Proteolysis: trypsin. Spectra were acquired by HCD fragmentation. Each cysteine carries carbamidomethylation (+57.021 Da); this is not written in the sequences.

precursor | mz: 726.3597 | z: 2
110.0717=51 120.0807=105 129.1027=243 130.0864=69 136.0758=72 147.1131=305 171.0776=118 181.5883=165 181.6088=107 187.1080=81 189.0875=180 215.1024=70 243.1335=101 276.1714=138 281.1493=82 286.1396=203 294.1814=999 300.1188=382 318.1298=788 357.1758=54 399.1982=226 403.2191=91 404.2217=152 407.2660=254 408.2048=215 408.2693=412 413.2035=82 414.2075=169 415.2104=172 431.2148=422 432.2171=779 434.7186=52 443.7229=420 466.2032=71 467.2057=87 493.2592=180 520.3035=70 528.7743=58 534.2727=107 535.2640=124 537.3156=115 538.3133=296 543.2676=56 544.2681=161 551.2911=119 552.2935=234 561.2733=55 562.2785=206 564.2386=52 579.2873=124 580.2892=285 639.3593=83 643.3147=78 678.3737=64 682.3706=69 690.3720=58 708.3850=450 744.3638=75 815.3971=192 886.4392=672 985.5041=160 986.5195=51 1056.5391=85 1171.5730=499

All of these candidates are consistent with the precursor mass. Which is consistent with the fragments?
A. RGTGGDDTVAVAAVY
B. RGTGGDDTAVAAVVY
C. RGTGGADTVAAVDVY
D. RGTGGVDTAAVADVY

Candidate D. How many b and y ions does each candidate match? 2 for A, 2 for B, 8 for C and 13 for D.

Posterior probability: 99%
Peak annotations: 281.1493 y(2), 467.2057 y(4), 643.3147 b(7), 744.3638 b(8), 815.3971 b(9), 408.2048 b(9)++, 886.4392 b(10), 443.7229 b(10)++, 985.5041 b(11), 493.2592 b(11)++, 1056.5391 b(12), 528.7743 b(12)++, 1171.5730 b(13), 399.1982 b(9)-H2O++, 434.7186 b(10)-H2O++, 286.1396 internal-VAD, 357.1758 internal-AVAD, 136.0758 imm. Y